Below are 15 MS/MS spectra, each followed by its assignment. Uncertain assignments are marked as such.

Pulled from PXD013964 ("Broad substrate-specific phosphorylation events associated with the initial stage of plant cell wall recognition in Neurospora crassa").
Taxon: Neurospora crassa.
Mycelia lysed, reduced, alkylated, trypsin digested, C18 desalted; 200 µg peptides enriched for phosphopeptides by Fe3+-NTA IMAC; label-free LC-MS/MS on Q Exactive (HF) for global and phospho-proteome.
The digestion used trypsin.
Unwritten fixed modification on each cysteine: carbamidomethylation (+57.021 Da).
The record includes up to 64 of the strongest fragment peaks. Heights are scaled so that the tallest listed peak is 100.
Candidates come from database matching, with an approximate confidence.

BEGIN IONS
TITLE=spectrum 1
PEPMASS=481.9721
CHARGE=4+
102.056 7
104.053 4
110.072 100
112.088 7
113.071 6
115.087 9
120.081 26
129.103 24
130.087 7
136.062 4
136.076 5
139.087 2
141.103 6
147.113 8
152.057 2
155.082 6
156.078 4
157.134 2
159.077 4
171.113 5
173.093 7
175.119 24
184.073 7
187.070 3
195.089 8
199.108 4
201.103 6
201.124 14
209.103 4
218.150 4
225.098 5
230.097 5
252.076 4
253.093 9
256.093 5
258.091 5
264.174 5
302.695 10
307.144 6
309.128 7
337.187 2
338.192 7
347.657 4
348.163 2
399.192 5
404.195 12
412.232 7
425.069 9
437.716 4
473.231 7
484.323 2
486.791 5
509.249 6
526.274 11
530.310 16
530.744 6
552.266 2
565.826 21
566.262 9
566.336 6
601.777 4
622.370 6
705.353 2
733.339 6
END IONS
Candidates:
  GES[+79.9663]PSRHPTEAAVNGHAK, good, 90%
  GESPS[+79.9663]RHPTEAAVNGHAK, speculative, 5%
Calculated mass: 1923.8589 Da
Fragment matches (first sequence):
102.06  imm. E
110.07  imm. H
112.09  imm. R-NH3
129.10  y1-H2O
130.09  y1-NH3
147.11  y1
159.08  a2
187.07  b2
201.12  y2-NH3
218.15  y2
256.09  b3-H3PO4
412.23  y4
509.25  y5-NH3
526.27  y5
530.74  b10-H3PO4++
566.26  b11-H3PO4++
601.78  b12-H3PO4++
733.34  b7-H3PO4

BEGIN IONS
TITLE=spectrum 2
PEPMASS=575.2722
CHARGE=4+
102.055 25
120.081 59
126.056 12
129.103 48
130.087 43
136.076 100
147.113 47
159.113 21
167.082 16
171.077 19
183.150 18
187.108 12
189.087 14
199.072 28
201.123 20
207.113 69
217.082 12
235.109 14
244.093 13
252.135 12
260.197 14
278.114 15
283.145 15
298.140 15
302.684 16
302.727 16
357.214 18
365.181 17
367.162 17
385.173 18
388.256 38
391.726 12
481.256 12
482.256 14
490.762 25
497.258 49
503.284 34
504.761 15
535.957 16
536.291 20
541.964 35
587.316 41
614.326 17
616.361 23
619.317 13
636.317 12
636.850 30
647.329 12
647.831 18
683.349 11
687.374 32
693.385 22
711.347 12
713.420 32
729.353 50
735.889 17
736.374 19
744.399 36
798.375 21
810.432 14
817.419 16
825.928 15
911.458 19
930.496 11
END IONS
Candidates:
  ESVSFYNTVSRPAS[+79.9663]PVGGHRA, good, 85%
  ESVSFYNTVS[+79.9663]RPASPVGGHRA, speculative, 5%
Calculated mass: 2297.0590 Da
Fragment matches (first sequence):
102.06  a1
120.08  imm. F
136.08  imm. Y
189.09  a2
199.07  b2-H2O
217.08  b2
298.14  b3-H2O
385.17  b4-H2O
497.26  y5
587.32  y12-H3PO4++
636.85  y13-H3PO4++
687.37  y14-H3PO4++
693.39  y7
711.35  b13-NH3++
736.37  y14++
744.40  y15-H3PO4++
825.93  y16-H3PO4++
930.50  y10-H3PO4

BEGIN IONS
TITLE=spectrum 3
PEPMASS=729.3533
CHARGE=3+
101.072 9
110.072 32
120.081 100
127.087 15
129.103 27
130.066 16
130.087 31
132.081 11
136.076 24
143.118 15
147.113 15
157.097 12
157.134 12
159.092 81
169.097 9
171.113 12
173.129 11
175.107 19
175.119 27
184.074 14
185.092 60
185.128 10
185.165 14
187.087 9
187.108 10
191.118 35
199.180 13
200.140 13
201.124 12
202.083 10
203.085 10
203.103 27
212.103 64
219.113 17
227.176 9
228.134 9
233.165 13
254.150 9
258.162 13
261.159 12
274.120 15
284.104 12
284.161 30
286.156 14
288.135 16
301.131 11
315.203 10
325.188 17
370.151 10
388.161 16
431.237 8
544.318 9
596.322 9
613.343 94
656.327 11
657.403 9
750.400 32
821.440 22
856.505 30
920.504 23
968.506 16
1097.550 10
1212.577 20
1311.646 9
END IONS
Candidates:
  TTVWNSWVDEFAHPNINR, firm, 99%
Calculated mass: 2185.0341 Da
Fragment matches:
110.07  imm. H
120.08  imm. F
159.09  imm. W
173.13  internal TV-CO
175.11  a2
175.12  y1
184.07  internal NS-H2O
185.09  b2-H2O
191.12  internal FA-CO
200.14  internal NI-CO
201.12  internal TV
202.08  internal NS
203.10  b2
212.10  internal PN
219.11  internal FA
228.13  internal NI
258.16  internal VW-CO
274.12  internal SW
284.16  b3-H2O
286.16  internal VW
301.13  internal WN
325.19  internal PNI
370.15  internal WNS-H2O
388.16  internal WNS
596.32  y5-NH3
613.34  y5
656.33  y11++
750.40  y6
821.44  y7
968.51  y8
1097.55  y9
1212.58  y10
1311.65  y11

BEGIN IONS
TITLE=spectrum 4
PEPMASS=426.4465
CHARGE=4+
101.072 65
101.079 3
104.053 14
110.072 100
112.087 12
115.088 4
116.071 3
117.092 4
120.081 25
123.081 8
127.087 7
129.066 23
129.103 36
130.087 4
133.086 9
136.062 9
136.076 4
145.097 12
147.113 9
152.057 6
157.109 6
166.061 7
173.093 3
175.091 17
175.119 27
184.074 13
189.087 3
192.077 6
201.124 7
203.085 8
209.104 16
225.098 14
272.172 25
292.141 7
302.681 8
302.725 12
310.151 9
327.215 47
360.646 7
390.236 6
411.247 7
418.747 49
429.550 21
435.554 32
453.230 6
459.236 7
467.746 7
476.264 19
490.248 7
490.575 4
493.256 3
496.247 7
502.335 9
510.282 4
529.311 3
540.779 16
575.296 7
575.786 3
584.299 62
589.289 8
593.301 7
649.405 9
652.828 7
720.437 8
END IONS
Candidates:
  GATAHSEDGGS[+79.9663]PKRPR, good, 95%
Calculated mass: 1701.7584 Da
Fragment matches:
101.07  a2
110.07  imm. H
112.09  imm. R-NH3
129.07  b2
145.10  internal AT-CO
157.11  y1-H2O
173.09  internal AT
175.12  y1
209.10  internal AH
225.10  internal HS
272.17  y2
292.14  internal TAH-H2O
310.15  internal TAH
327.22  y5++
390.24  y7-H3PO4++
411.25  y3-NH3
418.75  y8-H3PO4++
476.26  y9-H3PO4++
540.78  y10-H3PO4++
584.30  y11-H3PO4++
652.83  y12-H3PO4++

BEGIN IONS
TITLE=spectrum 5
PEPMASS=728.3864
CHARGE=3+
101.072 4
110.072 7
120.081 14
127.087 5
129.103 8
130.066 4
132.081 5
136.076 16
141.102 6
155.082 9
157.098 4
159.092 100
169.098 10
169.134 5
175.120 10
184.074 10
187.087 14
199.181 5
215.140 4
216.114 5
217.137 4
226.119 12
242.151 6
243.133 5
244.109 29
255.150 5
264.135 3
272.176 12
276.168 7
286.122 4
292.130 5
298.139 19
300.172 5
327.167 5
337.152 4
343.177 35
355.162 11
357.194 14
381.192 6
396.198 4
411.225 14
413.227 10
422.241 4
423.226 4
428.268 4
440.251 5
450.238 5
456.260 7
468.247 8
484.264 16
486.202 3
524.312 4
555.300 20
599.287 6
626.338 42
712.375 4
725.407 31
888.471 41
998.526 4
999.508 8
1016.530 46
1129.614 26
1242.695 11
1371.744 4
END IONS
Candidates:
  VGWLMGPAELIQYVAAAHTR, firm, 99%
Calculated mass: 2182.1357 Da
Fragment matches:
101.07  imm. Q
110.07  imm. H
127.09  internal GP-CO
129.10  a2
136.08  imm. Y
141.10  internal PA-CO
155.08  internal GP
157.10  b2
159.09  imm. W
169.10  internal PA
175.12  y1
215.14  internal EL-CO
216.11  internal GW-CO
226.12  internal GPA
242.15  internal IQ
243.13  internal EL
244.11  internal GW
264.14  internal QY-CO
272.18  internal WL-CO
276.17  y2
286.12  internal MGP
292.13  internal QY
298.14  internal PAE
300.17  internal WL
343.18  b3
355.16  internal GPAE
357.19  internal GWL
381.19  internal AAHT
396.20  y3-NH3
411.23  internal PAEL
413.23  y3
428.27  a4
456.26  b4
484.26  y4
524.31  internal PAELI
555.30  y5
626.34  y6
725.41  y7
888.47  y8
998.53  y9-H2O
999.51  y9-NH3
1016.53  y9
1129.61  y10
1242.70  y11
1371.74  y12

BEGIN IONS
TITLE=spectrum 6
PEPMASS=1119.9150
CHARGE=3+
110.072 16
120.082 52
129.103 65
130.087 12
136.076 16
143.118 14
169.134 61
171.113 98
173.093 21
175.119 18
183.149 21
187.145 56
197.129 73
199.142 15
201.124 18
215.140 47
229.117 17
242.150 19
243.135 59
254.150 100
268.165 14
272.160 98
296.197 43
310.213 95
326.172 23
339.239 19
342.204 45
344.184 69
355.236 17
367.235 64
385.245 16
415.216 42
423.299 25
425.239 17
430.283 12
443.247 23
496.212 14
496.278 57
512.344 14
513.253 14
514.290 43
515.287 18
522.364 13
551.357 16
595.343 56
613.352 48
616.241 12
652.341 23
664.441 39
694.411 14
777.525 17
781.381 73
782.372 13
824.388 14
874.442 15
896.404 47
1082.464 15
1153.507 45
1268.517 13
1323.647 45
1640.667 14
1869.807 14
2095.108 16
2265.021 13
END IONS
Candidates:
  VATLEVVPVLLQLLTKQDEDAADDEYNISR, firm, 99%
Calculated mass: 3356.7351 Da
Fragment matches:
136.08  imm. Y
143.12  a2
169.13  internal VP-CO
171.11  b2
173.09  internal AT
175.12  y1
187.15  internal TL-CO
197.13  internal VP
199.14  internal VV
201.12  internal IS
215.14  internal TL
229.12  internal EV
242.15  internal LQ
243.14  internal LE
254.15  b3-H2O
272.16  b3
296.20  internal VVP
310.21  internal PVL
326.17  internal TLE-H2O
342.20  internal LEV
344.18  internal TLE
355.24  internal LLQ
367.24  b4-H2O
385.25  b4
415.22  internal ATLE
423.30  internal PVLL
425.24  internal EVVP
443.25  internal TLEV
496.28  b5-H2O
514.29  b5
551.36  internal PVLLQ
595.34  b6-H2O
613.35  b6
652.34  y5
664.44  internal PVLLQL
694.41  b7-H2O
781.38  y6
896.40  y7
1082.46  y9
1153.51  y10
1268.52  y11
1323.65  y23++
1640.67  y14
1869.81  y16

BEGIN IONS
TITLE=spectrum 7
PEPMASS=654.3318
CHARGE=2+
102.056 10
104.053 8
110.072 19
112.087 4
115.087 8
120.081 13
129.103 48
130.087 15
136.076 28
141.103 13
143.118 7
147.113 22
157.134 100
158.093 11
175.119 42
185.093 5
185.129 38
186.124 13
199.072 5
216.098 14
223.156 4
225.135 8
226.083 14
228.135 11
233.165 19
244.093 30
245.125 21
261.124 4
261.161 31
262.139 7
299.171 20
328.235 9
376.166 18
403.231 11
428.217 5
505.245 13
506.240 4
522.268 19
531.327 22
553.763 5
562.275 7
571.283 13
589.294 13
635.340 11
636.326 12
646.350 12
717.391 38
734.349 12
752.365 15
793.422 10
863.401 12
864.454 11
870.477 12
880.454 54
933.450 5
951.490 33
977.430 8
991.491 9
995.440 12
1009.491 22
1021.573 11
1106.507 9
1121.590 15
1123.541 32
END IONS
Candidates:
  ALNEYADRLDK, firm, 99%
Calculated mass: 1306.6517 Da
Fragment matches:
102.06  imm. E
112.09  imm. R-NH3
129.10  y1-H2O
130.09  y1-NH3
136.08  imm. Y
147.11  y1
157.13  a2
185.13  b2
216.10  internal NE-CO
226.08  internal NE-H2O
228.14  internal LN
244.09  internal NE
262.14  y2
299.17  b3
428.22  b4
505.25  y8++
506.24  internal YADR
531.33  y4
553.76  y9-NH3++
562.28  y9++
646.35  y5
717.39  y6
880.45  y7
933.45  b8
991.49  y8-H2O
1009.49  y8
1106.51  y9-NH3
1123.54  y9

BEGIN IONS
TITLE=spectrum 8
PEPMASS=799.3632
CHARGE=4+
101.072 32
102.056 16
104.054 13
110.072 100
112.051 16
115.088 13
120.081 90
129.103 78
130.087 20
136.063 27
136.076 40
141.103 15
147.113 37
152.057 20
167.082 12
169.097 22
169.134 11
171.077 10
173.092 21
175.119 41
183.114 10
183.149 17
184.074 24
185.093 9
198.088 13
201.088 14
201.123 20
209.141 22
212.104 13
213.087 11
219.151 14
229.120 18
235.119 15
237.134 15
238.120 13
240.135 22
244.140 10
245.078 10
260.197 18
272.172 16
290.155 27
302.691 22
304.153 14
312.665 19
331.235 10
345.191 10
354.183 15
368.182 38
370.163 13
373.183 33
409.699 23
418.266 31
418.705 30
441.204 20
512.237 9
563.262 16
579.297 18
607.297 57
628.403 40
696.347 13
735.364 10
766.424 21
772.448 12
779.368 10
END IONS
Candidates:
  SREPHQTYGS[+79.9663]LSTFHGTGAFGTS[+79.9663]PISALK, speculative, 25%
  SREPHQTYGS[+79.9663]LS[+79.9663]TFHGTGAFGTSPISALK, speculative, 5%
  SREPHQTYGS[+79.9663]LST[+79.9663]FHGTGAFGTSPISALK, speculative, 5%
  SREPHQT[+79.9663]YGSLSTFHGTGAFGTS[+79.9663]PISALK, speculative, 5%
  another sequence or form, tentative, 60%
Fragment matches (first sequence):
101.07  imm. Q
102.06  imm. E
110.07  imm. H
120.08  imm. F
129.10  y1-H2O
130.09  y1-NH3
136.08  imm. Y
147.11  y1
201.12  y4-NH3++
235.12  internal PH
244.14  b2
260.20  y2
304.15  b5++
331.24  y3
345.19  a3
368.18  b6++
373.18  b3
409.70  b7-H2O++
418.27  y4
418.71  b7++
563.26  b10-H3PO4++
579.30  a5
607.30  b5
628.40  y6

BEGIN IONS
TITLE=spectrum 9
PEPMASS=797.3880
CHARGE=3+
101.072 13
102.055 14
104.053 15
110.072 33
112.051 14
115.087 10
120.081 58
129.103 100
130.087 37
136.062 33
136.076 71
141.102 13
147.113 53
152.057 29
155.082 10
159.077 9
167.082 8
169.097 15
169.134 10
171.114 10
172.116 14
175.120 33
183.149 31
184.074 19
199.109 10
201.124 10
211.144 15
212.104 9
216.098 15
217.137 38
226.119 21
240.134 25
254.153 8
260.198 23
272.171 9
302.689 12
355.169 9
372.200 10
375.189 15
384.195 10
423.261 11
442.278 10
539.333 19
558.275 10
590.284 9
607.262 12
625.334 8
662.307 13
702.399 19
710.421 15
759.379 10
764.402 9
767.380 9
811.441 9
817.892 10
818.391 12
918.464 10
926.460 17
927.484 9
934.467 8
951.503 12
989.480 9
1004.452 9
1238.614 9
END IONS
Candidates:
  QSRPQS[+79.9663]TIASAEKETAMAYIK, tentative, 45%
  QSRPQST[+79.9663]IASAEKETAMAYIK, tentative, 45%
  QSRPQSTIAS[+79.9663]AEKETAMAYIK, speculative, 10%
Fragment matches (first sequence):
101.07  a1
102.06  imm. E
104.05  imm. M
129.10  y1-H2O
130.09  y1-NH3
136.08  imm. Y
147.11  y1
216.10  b2
260.20  y2
355.17  b3-NH3
372.20  b3
384.20  b7-H3PO4++
423.26  y3
625.33  y5
767.38  b7-H3PO4
926.46  y8
951.50  b9-H3PO4
1238.61  b12-H3PO4

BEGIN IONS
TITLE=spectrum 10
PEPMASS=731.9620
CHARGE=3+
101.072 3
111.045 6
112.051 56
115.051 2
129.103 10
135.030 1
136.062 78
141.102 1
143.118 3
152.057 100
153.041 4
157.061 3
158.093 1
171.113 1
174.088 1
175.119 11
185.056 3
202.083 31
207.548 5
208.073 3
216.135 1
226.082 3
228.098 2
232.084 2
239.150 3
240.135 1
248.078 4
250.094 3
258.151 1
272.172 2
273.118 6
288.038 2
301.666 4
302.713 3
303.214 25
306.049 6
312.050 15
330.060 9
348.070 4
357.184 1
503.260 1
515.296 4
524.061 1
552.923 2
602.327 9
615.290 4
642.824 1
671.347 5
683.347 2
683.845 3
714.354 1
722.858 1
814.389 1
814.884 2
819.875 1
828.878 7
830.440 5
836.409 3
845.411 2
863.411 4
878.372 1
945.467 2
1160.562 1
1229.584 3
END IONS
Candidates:
  SNAPS[+79.9663]DSKS[+79.9663]GSADVESPDKR, fair, 75%
  SNAPS[+79.9663]DSKSGS[+79.9663]ADVESPDKR, speculative, 15%
Fragment matches (first sequence):
158.09  y1-NH3
174.09  a2
175.12  y1
185.06  b2-NH3
202.08  b2
258.15  y4++
273.12  b3
301.67  y5++
303.21  y2
357.18  y6-H2O++
515.30  y4
602.33  y5
615.29  y12-H3PO4++
722.86  y14-H3PO4++
830.44  y7
945.47  y8
1160.56  y11
1229.58  y12-H3PO4

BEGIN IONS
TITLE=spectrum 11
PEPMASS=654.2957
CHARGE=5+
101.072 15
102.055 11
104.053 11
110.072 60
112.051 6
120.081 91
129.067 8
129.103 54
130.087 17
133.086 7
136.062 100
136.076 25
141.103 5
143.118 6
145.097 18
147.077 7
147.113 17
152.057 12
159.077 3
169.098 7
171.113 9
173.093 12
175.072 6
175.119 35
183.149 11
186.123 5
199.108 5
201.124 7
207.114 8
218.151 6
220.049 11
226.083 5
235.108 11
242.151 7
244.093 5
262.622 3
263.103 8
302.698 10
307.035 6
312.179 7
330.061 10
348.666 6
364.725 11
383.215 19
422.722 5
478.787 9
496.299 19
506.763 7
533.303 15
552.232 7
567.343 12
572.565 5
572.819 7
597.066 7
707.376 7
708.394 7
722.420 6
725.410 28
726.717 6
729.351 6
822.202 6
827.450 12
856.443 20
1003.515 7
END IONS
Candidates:
  TAHGYGHY[+79.9663]TDADAGGPRGSTDSLGDSRPAVAK, speculative, 15%
  TAHGY[+79.9663]GHYTDADAGGPRGSTDSLGDSRPAVAK, speculative, 15%
  TAHGYGHYTDADAGGPRGS[+79.9663]TDSLGDSRPAVAK, speculative, 5%
  TAHGYGHYTDADAGGPRGSTDS[+79.9663]LGDSRPAVAK, speculative, 5%
  another sequence or form, tentative, 60%
Fragment matches (first sequence):
110.07  imm. H
129.10  y1-H2O
130.09  y1-NH3
136.08  imm. Y
145.10  a2
147.11  y1
173.09  b2
201.12  y2-NH3
218.15  y2
364.73  y7++

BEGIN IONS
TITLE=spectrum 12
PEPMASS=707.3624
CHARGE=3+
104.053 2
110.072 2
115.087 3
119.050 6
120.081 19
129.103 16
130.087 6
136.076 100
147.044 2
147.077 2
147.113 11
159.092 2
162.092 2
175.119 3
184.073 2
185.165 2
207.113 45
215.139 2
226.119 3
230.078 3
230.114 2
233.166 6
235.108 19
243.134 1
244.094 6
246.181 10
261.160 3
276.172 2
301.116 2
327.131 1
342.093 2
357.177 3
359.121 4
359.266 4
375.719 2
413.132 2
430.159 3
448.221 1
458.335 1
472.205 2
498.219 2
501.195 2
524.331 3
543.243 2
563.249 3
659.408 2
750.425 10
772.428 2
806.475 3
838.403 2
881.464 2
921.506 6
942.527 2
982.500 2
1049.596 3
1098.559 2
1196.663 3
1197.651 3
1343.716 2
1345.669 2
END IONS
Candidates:
  YAADNELFFKDFSNVIVK, firm, 99%
Calculated mass: 2119.0626 Da
Fragment matches:
120.08  imm. F
129.10  y1-H2O
130.09  y1-NH3
136.08  imm. Y
147.11  y1
207.11  a2
215.14  internal EL-CO
230.08  internal DN
233.17  internal LF-CO
235.11  b2
243.13  internal EL
244.09  internal NE
246.18  y2
261.16  internal LF
276.17  internal FK
301.12  internal ADN
357.18  internal NEL
359.12  internal DNE
359.27  y3
430.16  internal ADNE
448.22  internal FSNV
458.34  y4
472.21  internal DNEL
659.41  y6
806.48  y7
921.51  y8
1049.60  y9
1196.66  y10
1343.72  y11

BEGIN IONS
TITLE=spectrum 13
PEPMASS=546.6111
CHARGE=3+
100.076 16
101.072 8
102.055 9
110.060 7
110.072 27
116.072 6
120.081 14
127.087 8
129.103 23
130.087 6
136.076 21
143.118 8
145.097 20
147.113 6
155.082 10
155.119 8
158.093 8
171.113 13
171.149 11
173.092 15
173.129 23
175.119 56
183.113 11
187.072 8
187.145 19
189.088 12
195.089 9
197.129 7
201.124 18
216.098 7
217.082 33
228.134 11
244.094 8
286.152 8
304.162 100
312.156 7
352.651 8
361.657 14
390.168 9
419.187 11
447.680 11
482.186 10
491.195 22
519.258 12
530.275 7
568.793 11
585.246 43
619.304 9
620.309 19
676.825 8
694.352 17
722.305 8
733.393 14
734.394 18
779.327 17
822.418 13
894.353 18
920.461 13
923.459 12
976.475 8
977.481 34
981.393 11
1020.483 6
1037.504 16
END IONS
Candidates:
  ATISEVNTQFKDER, firm, 99%
Calculated mass: 1636.8057 Da
Fragment matches:
101.07  imm. Q
102.06  imm. E
120.08  imm. F
145.10  a2
155.08  b2-H2O
158.09  y1-NH3
173.09  b2
175.12  y1
286.15  y2-H2O
304.16  y2
419.19  y3
519.26  y8++
568.79  y9++
676.83  y11++
694.35  y5
822.42  y6
923.46  y7
1020.48  y8-NH3
1037.50  y8

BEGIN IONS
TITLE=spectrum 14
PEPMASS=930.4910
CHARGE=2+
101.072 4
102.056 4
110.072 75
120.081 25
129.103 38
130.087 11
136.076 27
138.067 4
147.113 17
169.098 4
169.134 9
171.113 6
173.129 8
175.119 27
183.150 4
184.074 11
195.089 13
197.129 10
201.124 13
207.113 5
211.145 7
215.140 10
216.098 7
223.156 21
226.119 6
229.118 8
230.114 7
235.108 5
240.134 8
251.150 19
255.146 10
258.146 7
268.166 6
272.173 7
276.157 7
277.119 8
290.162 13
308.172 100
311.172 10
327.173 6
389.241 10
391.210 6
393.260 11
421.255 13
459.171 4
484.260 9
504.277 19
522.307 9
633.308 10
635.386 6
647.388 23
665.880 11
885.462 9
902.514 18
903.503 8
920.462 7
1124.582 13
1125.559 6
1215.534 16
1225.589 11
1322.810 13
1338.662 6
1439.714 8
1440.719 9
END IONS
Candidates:
  IGHITLTGFSSIEDLEK, firm, 99%
Calculated mass: 1858.9676 Da
Fragment matches:
102.06  imm. E
110.07  imm. H
120.08  imm. F
129.10  y1-H2O
130.09  y1-NH3
147.11  y1
171.11  b2
173.13  internal SI-CO
195.09  internal GH
197.13  internal IT-H2O
201.12  internal SI
207.11  internal FS-CO
215.14  internal IT
223.16  internal HI-CO
229.12  internal DL
235.11  internal FS
251.15  internal HI
258.15  y2-H2O
276.16  y2
290.16  b3-H2O
308.17  b3
389.24  y3
393.26  a4
421.26  b4
522.31  b5
633.31  y5
635.39  b6
920.46  y8
1225.59  y11
1338.66  y12
1439.71  y13
1440.72  y13 isotope

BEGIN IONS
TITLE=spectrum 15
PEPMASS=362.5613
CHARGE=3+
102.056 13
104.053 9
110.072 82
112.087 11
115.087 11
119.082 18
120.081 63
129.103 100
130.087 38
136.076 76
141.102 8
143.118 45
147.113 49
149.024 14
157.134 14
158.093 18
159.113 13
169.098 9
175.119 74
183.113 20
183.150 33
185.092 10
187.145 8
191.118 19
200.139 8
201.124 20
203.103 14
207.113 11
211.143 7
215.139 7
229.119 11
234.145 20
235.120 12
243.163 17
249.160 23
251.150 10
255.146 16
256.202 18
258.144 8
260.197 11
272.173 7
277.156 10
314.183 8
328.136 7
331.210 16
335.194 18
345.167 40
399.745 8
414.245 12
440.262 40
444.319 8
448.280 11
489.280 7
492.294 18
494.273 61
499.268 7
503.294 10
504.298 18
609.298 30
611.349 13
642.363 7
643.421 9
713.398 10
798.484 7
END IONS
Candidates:
  RKEVEALLK, good, 90%
Calculated mass: 1084.6604 Da
Fragment matches:
102.06  imm. E
112.09  imm. R-NH3
129.10  y1-H2O
130.09  y1-NH3
147.11  y1
187.15  y3++
260.20  y2
414.25  b3
444.32  y4
642.36  b5
713.40  b6